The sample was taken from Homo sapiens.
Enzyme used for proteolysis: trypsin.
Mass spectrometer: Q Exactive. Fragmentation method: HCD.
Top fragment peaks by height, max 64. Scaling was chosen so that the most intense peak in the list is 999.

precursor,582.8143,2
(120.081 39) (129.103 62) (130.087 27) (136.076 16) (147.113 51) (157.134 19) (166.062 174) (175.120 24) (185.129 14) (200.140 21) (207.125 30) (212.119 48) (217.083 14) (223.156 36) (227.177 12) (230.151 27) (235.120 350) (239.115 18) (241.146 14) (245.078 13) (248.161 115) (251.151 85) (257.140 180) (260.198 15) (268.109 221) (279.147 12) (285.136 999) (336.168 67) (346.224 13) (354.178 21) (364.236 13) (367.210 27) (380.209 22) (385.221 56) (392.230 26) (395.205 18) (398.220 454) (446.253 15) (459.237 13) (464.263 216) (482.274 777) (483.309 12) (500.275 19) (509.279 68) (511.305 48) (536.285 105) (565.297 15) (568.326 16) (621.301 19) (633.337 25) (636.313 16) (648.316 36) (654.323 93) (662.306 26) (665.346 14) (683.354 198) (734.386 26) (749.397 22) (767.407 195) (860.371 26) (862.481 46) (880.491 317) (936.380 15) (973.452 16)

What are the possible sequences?
FHLLGDPHTK
Est. probability: 99%

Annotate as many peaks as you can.
120.081: immonium F; 129.103: y1-H2O; 130.087: y1-NH3; 147.113: y1; 207.125: internal-PH-CO; 223.156: internal-HL-CO; 227.177: internal-LL; 230.151: y2-H2O; 235.120: internal-PH; 239.115: internal-HT; 248.161: y2; 251.151: internal-HL; 257.140: a2; 285.136: b2; 336.168: internal-PHT; 364.236: internal-HLL; 367.210: y3-H2O; 380.209: b3-H2O; 385.221: y3; 398.220: b3; 459.237: b8^2; 464.263: y4-H2O; 482.274: y4; 483.309: a4; 500.275: y9-H2O^2; 509.279: y9^2; 511.305: b4; 568.326: b5; 636.313: y6-H2O; 654.323: y6; 665.346: b6-H2O; 683.354: b6; 749.397: y7-H2O; 767.407: y7; 862.481: y8-H2O; 880.491: y8

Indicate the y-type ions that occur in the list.
y1, y2, y3, y4, y6, y7, y8 and y9.

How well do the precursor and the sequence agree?
From the calculated m/z, 582.8116, an error of +4.6 ppm follows.

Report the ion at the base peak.
What appears at m/z 285.136 is b2, namely the first 2 residues (FH), charge 1+.